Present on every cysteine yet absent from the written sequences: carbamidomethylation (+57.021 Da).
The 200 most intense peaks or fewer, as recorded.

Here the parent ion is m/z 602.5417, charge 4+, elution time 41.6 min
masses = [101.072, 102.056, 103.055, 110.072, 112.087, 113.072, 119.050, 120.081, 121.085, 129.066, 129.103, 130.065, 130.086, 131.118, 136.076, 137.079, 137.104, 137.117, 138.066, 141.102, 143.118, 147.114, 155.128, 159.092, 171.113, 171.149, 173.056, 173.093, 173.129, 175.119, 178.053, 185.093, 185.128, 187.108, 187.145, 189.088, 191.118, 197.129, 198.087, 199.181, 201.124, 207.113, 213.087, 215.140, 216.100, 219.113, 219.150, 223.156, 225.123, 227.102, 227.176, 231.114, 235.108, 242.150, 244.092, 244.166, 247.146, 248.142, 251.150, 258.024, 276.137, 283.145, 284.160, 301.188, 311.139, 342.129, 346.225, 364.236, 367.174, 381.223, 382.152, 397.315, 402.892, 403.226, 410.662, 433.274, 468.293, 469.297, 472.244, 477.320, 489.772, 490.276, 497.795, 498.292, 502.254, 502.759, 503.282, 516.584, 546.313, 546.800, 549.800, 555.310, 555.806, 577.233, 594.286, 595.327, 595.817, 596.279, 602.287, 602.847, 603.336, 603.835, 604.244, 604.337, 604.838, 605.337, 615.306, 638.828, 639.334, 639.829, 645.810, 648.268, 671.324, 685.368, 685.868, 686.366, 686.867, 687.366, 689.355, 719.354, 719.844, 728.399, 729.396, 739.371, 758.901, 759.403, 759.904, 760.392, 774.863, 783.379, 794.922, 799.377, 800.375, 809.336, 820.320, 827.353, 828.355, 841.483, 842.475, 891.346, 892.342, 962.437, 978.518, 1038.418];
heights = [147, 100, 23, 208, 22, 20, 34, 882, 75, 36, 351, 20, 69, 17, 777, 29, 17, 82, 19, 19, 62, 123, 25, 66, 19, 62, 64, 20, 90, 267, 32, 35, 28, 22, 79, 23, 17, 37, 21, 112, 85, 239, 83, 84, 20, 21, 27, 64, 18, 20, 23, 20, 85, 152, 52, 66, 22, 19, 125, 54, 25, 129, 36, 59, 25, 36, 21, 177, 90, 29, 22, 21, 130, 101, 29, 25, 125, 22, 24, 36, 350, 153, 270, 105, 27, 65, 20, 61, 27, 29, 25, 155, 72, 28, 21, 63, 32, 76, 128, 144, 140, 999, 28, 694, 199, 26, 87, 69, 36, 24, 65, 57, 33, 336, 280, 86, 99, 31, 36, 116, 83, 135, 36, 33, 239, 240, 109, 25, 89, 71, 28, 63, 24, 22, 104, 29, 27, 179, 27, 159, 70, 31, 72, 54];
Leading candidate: KM(+15.99)EDGADGAFYPDEIQRPPVR
P(correct): 0.99
Modifications: oxidation on M2; Mass error: +4.3 ppm; Matched intensity: 39%; Backbone bonds with an ion: 13 of 20; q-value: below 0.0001; Protein: Isoform 2 of Tax1-binding protein 1 (TAX1BP1, Q86VP1-2); Residues whose order the peaks leave open: K1-M2, E3-G5, I15-R17, P18-V20
Assigned peaks: imm. Q = 101.072, imm. E = 102.056, imm. R-17 = 112.087, imm. F = 120.081, imm. F isotope = 121.085, imm. Y = 136.076, imm. Y isotope = 137.079, y1 = 175.119, int DGA = 244.092, a2 = 248.142, b2 = 276.137, int PDE = 342.129, b7^2 = 382.152, y10^3 = 402.892, y10^3 isotope = 403.226, b8^2 = 410.662, y7^2 = 433.274, y4 = 468.293, y4 isotope = 469.297, y8^2 = 497.795, y8^2 isotope = 498.292, y9-17^2 = 546.800, y9^2 = 555.310, b5 = 577.233, y10-17^2 = 595.327, b6 = 648.268, y11^2 = 685.368, y11^2 isotope = 685.868, y11^2 2nd isotope = 686.366, y11^2 3rd isotope = 686.867, int PDEIQR = 739.371, y12^2 = 758.901, y12^2 isotope = 759.403, y12^2 2nd isotope = 759.904, b8 = 820.320, b9-64 = 827.353, b9-64 isotope = 828.355, b9 = 891.346, b9 isotope = 892.342, b10 = 1038.418

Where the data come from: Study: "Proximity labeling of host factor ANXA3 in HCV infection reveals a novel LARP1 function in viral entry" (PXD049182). The sample: organism: Homo sapiens; hepatitis C virus; strain: Huh7.5; material: cell lysate streptavidin pull-down; extract: biotinylated proteins, streptavidin enrichment, in-gel trypsin digest. Digested with trypsin. Precursors were fragmented using HCD; instrument: Q Exactive.